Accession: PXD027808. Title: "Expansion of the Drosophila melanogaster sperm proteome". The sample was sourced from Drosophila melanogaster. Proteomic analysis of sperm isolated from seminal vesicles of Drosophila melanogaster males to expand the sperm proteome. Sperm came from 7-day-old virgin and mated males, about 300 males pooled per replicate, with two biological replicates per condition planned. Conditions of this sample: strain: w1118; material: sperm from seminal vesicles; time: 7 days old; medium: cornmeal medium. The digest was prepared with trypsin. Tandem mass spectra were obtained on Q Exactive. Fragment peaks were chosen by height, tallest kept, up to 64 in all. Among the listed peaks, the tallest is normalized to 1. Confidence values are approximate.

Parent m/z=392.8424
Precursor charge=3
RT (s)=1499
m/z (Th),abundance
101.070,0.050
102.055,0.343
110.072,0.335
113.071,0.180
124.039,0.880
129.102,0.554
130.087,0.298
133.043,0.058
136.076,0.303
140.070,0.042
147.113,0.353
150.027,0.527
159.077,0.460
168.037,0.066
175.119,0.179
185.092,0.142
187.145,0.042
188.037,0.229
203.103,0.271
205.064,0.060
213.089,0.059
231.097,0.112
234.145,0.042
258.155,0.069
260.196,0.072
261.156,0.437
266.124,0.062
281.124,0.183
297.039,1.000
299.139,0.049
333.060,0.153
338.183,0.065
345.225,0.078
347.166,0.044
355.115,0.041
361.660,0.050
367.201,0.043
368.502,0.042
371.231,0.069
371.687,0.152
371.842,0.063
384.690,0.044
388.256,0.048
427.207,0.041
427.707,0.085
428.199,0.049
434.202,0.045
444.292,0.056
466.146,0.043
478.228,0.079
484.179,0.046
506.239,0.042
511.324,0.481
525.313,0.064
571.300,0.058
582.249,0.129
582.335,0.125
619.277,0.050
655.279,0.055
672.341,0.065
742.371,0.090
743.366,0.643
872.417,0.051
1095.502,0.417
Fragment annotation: 147.11: y1, 260.20: y2, 388.26: y3, 525.31: y4, 582.34: y5, 742.37: y6, 371.69: y6++, 205.06: b2, 129.10: y1-H2O, 130.09: y1-NH3, 371.23: y3-NH3, 427.21: y7-H2O++, 101.07: Q immonium, 102.06: E immonium, 110.07: H immonium, 133.04: C(cam) immonium
Top hit: GM[+15.9949]TEC[+57.0215]GHQLK
Chance of being right: 0.99
Also possible: none
Modifications: oxidation on M2 and carbamidomethylation on C5 | Formula: C46H77N15O17S2 | Theoretical neutral mass: 1175.5063 Da | Share of listed intensity explained: 25% | Backbone bonds with an ion: 7 of 9 | Source protein: AT09889p (BG:DS02252.1, Q9V3B1) | Species: Drosophila melanogaster | Residues whose order the peaks leave open: G1-M2, T3-E4